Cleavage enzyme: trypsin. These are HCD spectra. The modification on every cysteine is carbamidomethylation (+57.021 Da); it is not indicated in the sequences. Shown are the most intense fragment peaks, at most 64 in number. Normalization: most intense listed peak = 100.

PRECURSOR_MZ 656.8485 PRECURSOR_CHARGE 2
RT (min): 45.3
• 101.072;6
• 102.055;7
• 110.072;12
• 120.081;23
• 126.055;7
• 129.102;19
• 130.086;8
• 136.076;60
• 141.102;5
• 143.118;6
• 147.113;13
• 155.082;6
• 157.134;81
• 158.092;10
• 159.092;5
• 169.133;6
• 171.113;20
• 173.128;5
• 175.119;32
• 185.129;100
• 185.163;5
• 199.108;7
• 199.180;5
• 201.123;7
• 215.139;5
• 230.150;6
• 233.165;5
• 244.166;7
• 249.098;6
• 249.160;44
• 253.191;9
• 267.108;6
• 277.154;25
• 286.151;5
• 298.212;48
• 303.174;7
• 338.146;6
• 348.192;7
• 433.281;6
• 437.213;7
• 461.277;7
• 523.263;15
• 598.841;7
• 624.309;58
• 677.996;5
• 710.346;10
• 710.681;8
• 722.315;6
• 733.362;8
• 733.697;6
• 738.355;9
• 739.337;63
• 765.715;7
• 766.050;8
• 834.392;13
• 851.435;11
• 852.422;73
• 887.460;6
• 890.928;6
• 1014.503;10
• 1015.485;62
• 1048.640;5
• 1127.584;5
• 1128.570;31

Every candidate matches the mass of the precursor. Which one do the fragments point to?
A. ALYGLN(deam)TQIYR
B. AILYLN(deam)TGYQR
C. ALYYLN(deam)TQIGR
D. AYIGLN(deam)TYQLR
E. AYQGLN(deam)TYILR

Candidate B. How many b and y ions does each candidate match? 4 for A, 11 for B, 4 for C, 2 for D and 1 for E.

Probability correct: 99%
Ion assignments:
ion	m/z
immonium Q	101.07
immonium Y	136.08
a2	157.13
y1-NH3	158.09
y1	175.12
b2	185.13
LY-CO internal	249.16
LY internal	277.15
y2-NH3	286.15
b3	298.21
y2	303.17
a4	433.28
b4	461.28
y4	523.26
y5	624.31
y6-NH3	722.32
y6	739.34
y7	852.42
y8	1015.49
y9	1128.57